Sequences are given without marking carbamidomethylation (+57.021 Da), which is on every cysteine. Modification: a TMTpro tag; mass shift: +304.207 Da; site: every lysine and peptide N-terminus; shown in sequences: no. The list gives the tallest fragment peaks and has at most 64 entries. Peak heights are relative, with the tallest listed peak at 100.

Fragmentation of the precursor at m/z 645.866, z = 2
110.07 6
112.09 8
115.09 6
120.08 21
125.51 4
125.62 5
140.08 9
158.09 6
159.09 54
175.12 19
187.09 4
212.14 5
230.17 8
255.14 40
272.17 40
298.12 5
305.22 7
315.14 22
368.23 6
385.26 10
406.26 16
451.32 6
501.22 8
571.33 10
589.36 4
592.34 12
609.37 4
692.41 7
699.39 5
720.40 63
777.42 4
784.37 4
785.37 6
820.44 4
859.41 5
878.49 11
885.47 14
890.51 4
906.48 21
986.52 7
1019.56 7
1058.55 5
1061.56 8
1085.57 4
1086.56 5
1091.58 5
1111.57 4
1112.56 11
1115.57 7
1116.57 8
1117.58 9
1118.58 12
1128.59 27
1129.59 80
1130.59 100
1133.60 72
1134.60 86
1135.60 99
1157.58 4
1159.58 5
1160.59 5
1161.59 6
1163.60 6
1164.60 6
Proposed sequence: TWQWLPR
Estimated probability: 99%
Close rivals: nothing close
Modified residues: only the fixed ones | Chemical formula: C56[13C]7H92N14[15N]2O13 | Calculated mass: 1289.7205 Da | Matched intensity: 34% | Bonds covered: 6 of 6 | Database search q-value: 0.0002
Peaks accounted for: 720.40 b3 | 159.09 Imm-W | 255.14 y2-NH3 | 272.17 y2 | 906.48 b4 | 175.12 y1 | 406.26 b1 | 885.47 y6 | 592.34 b2 | 878.49 a4 | 571.33 y4 | 385.26 y3 | 112.09 Imm-R-NH3 | 501.22 WQW internal | 1019.56 b5 | 305.22 whole tag | 692.41 a3 | 368.23 y3-NH3 | 158.09 y1-NH3 | 699.39 y5

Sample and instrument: The sample was obtained from Homo sapiens. Recorded for this sample: material: cells. Enzyme used for proteolysis: trypsin. Tandem mass spectra were obtained by HCD.